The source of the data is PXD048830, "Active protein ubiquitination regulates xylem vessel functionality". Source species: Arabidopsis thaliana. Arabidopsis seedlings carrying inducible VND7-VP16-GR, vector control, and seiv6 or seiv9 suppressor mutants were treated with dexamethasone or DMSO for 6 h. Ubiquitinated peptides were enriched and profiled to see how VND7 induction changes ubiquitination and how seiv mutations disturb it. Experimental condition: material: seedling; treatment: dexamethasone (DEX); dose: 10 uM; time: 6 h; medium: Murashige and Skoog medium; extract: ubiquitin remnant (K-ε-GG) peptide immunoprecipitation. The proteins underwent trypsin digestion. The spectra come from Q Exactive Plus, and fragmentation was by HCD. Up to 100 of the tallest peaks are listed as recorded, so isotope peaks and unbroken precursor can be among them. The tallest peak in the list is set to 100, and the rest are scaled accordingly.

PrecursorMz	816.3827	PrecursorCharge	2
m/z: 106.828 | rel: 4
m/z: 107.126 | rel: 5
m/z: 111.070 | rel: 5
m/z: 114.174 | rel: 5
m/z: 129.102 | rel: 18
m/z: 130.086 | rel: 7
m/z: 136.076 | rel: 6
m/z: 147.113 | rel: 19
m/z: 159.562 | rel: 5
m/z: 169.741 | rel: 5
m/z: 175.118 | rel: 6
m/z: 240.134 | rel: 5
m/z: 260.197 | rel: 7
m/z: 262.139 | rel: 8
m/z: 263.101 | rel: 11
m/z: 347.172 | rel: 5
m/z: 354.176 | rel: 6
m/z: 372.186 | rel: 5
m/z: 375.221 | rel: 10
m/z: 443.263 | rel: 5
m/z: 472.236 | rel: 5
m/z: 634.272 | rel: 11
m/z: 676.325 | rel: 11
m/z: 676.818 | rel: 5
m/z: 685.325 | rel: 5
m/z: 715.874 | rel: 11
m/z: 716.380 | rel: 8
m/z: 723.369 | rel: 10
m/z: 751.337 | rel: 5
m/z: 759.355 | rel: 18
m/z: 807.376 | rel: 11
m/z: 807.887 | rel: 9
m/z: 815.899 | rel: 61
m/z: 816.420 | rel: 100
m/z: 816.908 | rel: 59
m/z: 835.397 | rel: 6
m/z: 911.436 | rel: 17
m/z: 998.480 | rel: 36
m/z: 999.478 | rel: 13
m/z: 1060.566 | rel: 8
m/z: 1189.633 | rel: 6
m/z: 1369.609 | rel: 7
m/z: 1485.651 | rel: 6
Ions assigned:
mz,ion
998.480,y9
147.113,y1
129.102,y1-18
911.436,y8
999.478,y9 iso1
263.101,b2
807.376,precursor-18^2
676.325,y11-18^2
634.272,b4
375.221,y3
723.369,y6
262.139,y2
130.086,y1-17
1485.651,b12
136.076,Y immonium
354.176,int. EK[GG]-18
372.186,int. EK[GG]
685.325,y11^2
676.818,b11-18^2
Proposed sequence: FDEK[GG]SSTGQYLDK
Match probability: 0.99
Mods: a diglycine remnant of ubiquitin on K4
Precursor mass error: +2.1 ppm
Bond coverage: 7 of 12
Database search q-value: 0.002